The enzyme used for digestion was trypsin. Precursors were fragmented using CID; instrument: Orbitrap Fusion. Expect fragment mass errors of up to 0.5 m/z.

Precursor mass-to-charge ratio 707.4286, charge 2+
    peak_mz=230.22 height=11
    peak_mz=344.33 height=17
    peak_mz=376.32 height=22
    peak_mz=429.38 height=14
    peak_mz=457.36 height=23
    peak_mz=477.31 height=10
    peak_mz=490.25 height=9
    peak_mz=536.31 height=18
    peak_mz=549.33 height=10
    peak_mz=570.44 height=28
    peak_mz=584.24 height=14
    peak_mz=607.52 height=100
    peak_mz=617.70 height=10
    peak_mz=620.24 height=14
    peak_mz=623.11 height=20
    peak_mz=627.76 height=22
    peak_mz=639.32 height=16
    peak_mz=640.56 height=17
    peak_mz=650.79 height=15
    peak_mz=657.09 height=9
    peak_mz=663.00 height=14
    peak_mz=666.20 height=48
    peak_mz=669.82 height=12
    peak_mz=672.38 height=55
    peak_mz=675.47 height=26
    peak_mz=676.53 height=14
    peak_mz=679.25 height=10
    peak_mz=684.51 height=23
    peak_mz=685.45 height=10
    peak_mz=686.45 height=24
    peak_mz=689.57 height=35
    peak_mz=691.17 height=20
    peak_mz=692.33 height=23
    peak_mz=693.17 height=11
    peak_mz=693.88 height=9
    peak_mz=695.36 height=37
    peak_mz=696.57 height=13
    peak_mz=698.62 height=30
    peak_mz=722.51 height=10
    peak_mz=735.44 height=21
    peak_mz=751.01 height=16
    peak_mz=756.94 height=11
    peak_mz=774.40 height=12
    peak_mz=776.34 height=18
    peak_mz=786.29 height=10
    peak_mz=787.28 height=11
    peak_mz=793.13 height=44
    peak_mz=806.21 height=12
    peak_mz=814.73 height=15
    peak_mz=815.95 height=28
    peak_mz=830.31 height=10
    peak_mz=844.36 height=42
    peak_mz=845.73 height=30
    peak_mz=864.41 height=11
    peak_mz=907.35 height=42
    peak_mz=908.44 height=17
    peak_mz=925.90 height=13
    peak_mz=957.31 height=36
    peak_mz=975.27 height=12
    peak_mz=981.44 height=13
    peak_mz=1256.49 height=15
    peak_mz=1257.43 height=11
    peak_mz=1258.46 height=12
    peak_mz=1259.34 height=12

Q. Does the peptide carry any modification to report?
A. Yes: a TMT 6/10/11-plex tag on the N-terminus and a TMT 6/10/11-plex tag on K8.

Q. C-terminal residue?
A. Lysine (K).

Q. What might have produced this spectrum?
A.
#1 [+229.1629]-NIIGFYTK[+229.1629] (firm, 99%)

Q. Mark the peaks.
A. 344.33 is b1 | 376.32 is y1 | 429.38 is a2 | 457.36 is b2 | 477.31 is y2 | 570.44 is b3 | 640.56 is y3 | 698.62 is parent-H2O++ | 774.40 is b5 | 844.36 is y5 | 957.31 is y6